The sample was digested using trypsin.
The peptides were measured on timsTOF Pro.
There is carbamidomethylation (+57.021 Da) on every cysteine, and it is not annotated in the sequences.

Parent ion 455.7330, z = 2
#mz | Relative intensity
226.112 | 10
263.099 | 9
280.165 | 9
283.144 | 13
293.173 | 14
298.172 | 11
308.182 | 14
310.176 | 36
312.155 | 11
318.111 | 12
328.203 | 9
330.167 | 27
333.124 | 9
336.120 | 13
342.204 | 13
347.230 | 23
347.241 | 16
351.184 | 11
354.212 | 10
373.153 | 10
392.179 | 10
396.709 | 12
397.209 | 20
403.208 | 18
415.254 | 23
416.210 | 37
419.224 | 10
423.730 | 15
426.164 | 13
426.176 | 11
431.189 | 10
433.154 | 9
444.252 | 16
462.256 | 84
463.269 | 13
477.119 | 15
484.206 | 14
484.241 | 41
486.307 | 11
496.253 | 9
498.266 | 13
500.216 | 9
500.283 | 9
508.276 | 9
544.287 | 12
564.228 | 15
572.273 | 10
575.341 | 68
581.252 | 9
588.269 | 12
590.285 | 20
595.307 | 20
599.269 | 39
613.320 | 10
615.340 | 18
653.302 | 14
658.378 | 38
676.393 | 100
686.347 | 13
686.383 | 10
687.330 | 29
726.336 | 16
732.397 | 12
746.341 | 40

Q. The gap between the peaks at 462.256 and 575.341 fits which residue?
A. The difference is 113.085, which corresponds to leucine or isoleucine (L/I), residue mass 113.084.

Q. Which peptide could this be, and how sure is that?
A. SM[Oxidation]TIDLSK (very strong, 99%)

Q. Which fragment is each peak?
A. 312.16 int(TID-H2O) | 318.11 b3-H2O | 330.17 int(TID) | 336.12 b3 | 342.20 int(IDL) | 347.23 y3 | 403.21 y7-H2O++ | 423.73 prec-CH4SO++ | 431.19 b4-H2O | 444.25 y4-H2O | 462.26 y4 | 564.23 b5 | 575.34 y5 | 613.32 b6-CH4SO | 658.38 y6-H2O | 676.39 y6 | 746.34 b7-H2O
Further peaks fit a co-eluting peptide: YFDSSYK, 2+, precursor 455.20. Ions: 310.18 y2 | 397.21 y3 | 426.16 b3 | 484.24 y4 | 599.27 y5